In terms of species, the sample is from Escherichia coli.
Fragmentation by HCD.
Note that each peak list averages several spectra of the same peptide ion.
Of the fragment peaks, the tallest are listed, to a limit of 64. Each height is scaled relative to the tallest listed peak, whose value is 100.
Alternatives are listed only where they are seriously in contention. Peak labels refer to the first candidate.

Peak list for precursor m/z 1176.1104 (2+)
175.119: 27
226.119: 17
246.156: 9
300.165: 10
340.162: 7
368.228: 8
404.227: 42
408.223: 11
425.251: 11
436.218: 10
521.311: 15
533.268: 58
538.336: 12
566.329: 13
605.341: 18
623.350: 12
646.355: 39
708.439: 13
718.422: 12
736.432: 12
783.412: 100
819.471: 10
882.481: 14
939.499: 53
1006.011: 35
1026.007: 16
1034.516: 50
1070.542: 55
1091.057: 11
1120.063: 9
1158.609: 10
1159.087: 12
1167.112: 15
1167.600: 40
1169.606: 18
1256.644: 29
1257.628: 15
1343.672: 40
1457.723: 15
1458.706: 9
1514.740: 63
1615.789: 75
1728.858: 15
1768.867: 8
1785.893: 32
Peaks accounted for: [(175.119, "y(1)"), (226.119, "internal PQ"), (246.156, "y(2)"), (300.165, "y(3)-NH3"), (340.162, "internal GPQG"), (404.227, "y(4)"), (533.268, "y(5)"), (538.336, "a(6)"), (566.329, "b(6)"), (605.341, "b(7)-H2O"), (623.350, "b(7)"), (646.355, "y(6)"), (708.439, "a(8)"), (718.422, "b(8)-H2O"), (736.432, "b(8)"), (783.412, "y(7)"), (819.471, "b(9)-H2O"), (882.481, "y(8)"), (939.499, "y(9)"), (1006.011, "y(20)++"), (1026.007, "y(21)-NH3++"), (1034.516, "y(21)++"), (1070.542, "y(10)"), (1091.057, "y(22)++"), (1167.112, "precursor-H2O++"), (1167.600, "precursor-NH3++"), (1169.606, "y(11)"), (1256.644, "y(12)"), (1257.628, "y(12) M+1"), (1343.672, "y(13)"), (1457.723, "y(14)"), (1458.706, "y(14) M+1"), (1514.740, "y(15)"), (1615.789, "y(16)"), (1728.858, "y(17)"), (1768.867, "y(18)-NH3"), (1785.893, "y(18)")]
Possible sequences: {"LGIGPQGLTGNSSVMGVHIESAAR": "secure"}
Theoretical neutral mass: 2350.2063 Da; Protein's organism: Escherichia coli